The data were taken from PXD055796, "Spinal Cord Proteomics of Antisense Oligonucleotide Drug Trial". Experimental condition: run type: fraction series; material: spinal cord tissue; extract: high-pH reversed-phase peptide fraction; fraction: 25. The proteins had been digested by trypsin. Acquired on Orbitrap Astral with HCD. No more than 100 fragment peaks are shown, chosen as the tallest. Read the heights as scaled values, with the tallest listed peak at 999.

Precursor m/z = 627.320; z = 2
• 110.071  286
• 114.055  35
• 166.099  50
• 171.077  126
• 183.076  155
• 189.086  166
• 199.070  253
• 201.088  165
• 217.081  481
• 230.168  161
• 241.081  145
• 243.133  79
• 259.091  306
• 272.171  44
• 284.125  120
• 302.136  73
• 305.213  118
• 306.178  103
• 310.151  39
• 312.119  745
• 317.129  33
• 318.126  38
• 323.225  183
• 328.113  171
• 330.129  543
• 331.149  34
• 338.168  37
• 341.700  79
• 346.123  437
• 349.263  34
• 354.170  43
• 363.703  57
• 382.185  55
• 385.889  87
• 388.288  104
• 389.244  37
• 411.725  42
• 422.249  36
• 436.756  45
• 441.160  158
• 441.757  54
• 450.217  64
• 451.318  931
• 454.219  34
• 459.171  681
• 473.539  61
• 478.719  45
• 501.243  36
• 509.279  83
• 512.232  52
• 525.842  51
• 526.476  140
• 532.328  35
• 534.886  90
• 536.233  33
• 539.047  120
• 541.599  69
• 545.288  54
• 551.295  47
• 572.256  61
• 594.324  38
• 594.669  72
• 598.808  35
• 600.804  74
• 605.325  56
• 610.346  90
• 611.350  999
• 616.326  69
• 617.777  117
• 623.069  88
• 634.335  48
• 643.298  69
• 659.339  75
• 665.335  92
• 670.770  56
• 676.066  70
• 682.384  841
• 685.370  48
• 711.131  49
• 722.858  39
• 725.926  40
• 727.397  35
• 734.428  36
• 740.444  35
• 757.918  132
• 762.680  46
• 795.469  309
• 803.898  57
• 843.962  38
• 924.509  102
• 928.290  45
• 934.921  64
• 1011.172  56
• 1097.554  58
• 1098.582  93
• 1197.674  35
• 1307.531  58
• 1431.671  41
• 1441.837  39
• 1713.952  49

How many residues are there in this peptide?
8 amino acid residues.

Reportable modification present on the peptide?
Yes. Reportable: acetylation on the N-terminus, carbamidomethylation on C7 and a TMTpro tag on K8.

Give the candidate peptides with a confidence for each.
1) [Acetyl]-ASEELAC[Carbamidomethyl]K[TMTpro] (99%)

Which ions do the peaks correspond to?
114.055 [b1], 183.076 [b2-H2O], 189.086 [int SE-CO], 199.070 [int SE-H2O], 201.088 [b2], 217.081 [int SE], 241.081 [int EE-H2O], 243.133 [int EL], 259.091 [int EE], 302.136 [a3], 305.213 [tag ion], 312.119 [b3-H2O], 328.113 [int SEE-H2O], 330.129 [b3], 346.123 [int SEE], 441.160 [b4-H2O], 451.318 [y1], 459.171 [b4], 572.256 [b5], 594.324 [y2-NH3], 611.350 [y2], 643.298 [b6], 682.384 [y3], 795.469 [y4], 924.509 [y5]

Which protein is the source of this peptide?
EF-hand domain-containing protein D1 (EFHD1, Q9BUP0), residues 2 to 9.